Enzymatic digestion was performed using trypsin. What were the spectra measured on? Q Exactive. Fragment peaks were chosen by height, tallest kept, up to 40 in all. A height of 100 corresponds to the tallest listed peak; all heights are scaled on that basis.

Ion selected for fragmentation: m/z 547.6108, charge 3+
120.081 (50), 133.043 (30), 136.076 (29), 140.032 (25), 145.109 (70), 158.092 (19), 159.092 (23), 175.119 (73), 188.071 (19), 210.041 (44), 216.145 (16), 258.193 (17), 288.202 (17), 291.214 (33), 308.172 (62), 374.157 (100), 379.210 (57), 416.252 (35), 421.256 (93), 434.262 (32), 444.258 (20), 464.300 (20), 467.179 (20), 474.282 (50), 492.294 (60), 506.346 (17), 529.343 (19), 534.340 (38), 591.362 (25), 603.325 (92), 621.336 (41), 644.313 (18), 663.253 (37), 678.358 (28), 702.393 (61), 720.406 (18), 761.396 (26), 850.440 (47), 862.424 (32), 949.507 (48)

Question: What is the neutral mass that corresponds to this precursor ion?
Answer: 1639.811 Da; that is (m/z − 1.00728) times 3.

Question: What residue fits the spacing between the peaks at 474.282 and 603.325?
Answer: Taking the difference yields 129.043, in agreement with glutamate (E), residue mass 129.043.

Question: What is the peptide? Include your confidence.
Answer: [iTRAQ4plex]-AYLEGTC[Carbamidomethyl]VEWLR - 99%

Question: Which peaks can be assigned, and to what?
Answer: {"y(1)": 175.12, "y(2)": 288.20, "y(3)": 474.28, "y(4)": 603.33, "y(5)": 702.39, "y(6)": 862.42, "b(1)": 216.15, "b(2)": 379.21, "b(3)": 492.29, "b(4)": 621.34, "b(5)": 678.36, "y(1)-NH3": 158.09, "b(6)-H2O": 761.40, "a(3)": 464.30, "immonium C(cam)": 133.04, "immonium Y": 136.08, "immonium W": 159.09, "intact tag": 145.11}

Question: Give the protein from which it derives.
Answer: H-2 class I histocompatibility antigen, D-K alpha chain (H2-D1, P14426), residues 182 to 193; it is shared, with other genes numbering 6.